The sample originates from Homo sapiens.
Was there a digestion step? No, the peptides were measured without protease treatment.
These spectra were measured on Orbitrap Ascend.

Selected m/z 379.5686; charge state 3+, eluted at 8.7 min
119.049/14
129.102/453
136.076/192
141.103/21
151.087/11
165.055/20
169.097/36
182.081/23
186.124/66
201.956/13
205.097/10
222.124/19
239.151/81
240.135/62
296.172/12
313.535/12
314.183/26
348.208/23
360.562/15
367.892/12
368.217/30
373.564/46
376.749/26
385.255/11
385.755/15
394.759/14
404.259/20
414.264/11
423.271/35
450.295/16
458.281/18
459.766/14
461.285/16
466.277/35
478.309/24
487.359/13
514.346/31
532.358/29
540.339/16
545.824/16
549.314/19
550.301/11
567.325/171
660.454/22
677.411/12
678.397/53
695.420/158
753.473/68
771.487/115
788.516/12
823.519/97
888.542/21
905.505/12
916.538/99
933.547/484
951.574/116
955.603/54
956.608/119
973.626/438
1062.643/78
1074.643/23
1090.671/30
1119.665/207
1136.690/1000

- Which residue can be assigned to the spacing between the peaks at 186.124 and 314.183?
  The two peaks differ by 128.059; this matches glutamine (Q), residue mass 128.059.

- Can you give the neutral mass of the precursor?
  1135.684 Da. Working: subtract the proton mass 1.00728 from the m/z, then multiply by 3.

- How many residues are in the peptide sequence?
  It contains 9 residues.

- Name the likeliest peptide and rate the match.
  GKQKKTRKY
Confidence in the match: almost certain

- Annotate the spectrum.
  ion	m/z
immonium Y	136.076
b2-17	169.097
y1	182.081
b2	186.124
b3-18	296.172
b3	314.183
y8(3+)	360.562
parent-18(3+)	373.564
int KQK	385.255
b7(2+)	414.264
y3	466.277
b8(2+)	478.309
int KKTR	514.346
y8(2+)	540.339
y4-18	549.314
y4-17	550.301
y4	567.325
y5-18	677.411
y5-17	678.397
y5	695.420
y6	823.519
y7	951.574
y8-17	1062.643
parent	1136.690